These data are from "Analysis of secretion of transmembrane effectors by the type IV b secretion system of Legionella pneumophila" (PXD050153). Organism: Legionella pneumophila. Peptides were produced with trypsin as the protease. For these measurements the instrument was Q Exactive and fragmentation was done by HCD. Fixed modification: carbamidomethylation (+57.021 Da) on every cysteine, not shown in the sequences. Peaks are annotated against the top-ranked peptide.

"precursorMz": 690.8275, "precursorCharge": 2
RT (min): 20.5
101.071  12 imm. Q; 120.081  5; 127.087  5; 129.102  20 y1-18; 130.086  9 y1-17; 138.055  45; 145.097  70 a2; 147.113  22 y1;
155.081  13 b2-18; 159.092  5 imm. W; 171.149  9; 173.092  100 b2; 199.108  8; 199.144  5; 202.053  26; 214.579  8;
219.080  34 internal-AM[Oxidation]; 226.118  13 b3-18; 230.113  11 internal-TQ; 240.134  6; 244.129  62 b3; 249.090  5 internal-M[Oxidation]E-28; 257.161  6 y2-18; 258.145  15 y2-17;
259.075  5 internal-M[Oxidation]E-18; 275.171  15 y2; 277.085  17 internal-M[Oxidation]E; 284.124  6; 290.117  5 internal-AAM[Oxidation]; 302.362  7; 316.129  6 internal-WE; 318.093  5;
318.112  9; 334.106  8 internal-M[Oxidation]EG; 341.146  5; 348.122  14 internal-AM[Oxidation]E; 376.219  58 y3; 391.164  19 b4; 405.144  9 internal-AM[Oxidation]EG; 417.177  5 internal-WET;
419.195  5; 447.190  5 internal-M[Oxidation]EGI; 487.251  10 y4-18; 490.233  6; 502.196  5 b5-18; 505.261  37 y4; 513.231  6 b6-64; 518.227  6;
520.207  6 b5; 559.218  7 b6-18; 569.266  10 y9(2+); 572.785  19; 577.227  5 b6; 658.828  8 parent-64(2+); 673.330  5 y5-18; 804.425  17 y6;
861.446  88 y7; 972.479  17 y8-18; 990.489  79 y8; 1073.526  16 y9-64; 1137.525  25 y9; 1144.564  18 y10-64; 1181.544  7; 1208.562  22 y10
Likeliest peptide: TAAM[Oxidation]EGIWETQK
How sure: 0.99
Mods: oxidation on M4
Bonds covered: 9 of 11
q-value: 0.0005